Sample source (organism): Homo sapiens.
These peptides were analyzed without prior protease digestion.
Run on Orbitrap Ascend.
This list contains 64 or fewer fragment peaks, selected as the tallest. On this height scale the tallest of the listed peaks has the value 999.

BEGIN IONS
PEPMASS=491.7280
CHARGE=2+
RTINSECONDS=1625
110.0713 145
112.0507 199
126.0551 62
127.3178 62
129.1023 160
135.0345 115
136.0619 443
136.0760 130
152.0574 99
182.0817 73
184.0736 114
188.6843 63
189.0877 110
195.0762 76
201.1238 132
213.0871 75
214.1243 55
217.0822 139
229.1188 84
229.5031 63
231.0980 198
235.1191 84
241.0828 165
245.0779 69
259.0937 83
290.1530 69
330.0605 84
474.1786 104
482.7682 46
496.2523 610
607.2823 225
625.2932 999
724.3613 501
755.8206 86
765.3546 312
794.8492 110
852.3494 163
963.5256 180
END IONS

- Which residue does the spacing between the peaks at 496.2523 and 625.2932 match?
  Delta = 129.0409; match: glutamate (E) (residue mass 129.0426).

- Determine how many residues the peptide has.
  It contains 8 residues.

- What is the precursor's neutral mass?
  981.441 Da, from (m/z − 1.00728) × 2.

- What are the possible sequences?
  EEVESRAY - 98%

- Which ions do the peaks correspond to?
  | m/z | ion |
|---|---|
| 136.0760 | imm(Y) |
| 182.0817 | y1 |
| 189.0877 | int(ES-CO) |
| 201.1238 | int(EV-CO) |
| 217.0822 | int(ES) |
| 229.1188 | int(EV) |
| 231.0980 | a2 |
| 241.0828 | b2-H2O |
| 259.0937 | b2 |
| 496.2523 | y4 |
| 607.2823 | y5-H2O |
| 625.2932 | y5 |
| 724.3613 | y6 |